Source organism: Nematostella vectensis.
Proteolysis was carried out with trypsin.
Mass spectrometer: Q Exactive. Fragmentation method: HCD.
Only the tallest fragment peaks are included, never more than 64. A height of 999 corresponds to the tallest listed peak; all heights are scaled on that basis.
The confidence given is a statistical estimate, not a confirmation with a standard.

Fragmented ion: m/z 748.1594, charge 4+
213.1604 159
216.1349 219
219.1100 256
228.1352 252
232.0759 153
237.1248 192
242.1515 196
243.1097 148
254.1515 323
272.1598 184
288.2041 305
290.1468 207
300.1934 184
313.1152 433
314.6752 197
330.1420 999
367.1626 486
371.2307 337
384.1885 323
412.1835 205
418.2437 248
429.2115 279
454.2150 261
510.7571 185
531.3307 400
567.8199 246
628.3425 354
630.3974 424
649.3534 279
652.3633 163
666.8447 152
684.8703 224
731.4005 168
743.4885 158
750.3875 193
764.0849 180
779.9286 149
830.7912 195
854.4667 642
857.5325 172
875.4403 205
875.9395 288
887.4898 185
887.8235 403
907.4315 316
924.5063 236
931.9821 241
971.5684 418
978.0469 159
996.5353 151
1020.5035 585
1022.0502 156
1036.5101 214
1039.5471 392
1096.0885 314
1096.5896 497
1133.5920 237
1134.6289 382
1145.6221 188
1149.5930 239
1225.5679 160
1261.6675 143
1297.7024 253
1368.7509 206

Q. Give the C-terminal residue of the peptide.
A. R, that is, arginine.

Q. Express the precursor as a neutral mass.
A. M = (m/z − 1.00728) × 4 = 2988.608 Da.

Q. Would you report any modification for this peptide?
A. No reportable modification.

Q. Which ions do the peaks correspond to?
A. 213.16 [int. LV], 216.13 [int. SK], 228.14 [int. QV], 243.11 [int. NQ], 254.15 [int. ASL-H2O], 272.16 [int. ASL], 290.15 [y2+], 300.19 [int. SLV], 313.12 [b3-NH3+], 330.14 [b3+], 371.23 [int. VASL], 412.18 [b4-NH3+], 418.24 [y3+], 429.21 [b4+], 531.33 [y4+], 567.82 [y9++], 630.40 [y5+], 649.35 [y10++], 684.87 [y11++], 743.49 [y6+], 750.39 [y12++], 764.08 [y19+++], 830.79 [y21+++], 854.47 [y22+++], 857.53 [y7+], 875.44 [y14++], 875.94 [y14++ M+1], 887.49 [y23+++], 887.82 [y23+++ M+1], 931.98 [y15++], 971.57 [y8+], 1039.55 [y17++], 1096.09 [y18++], 1096.59 [y18++ M+1], 1134.63 [y9+], 1145.62 [y19++], 1297.70 [y10+]

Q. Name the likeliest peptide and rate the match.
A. {"SNQVASLVISKLSYMAYYNNLVLKDR": "almost certain, 99%"}

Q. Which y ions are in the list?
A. y2, y3, y4, y5, y6, y7, y8, y9, y10, y11, y12, y14, y15, y17, y18, y19, y21, y22 and y23.

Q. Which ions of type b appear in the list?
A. b3 and b4.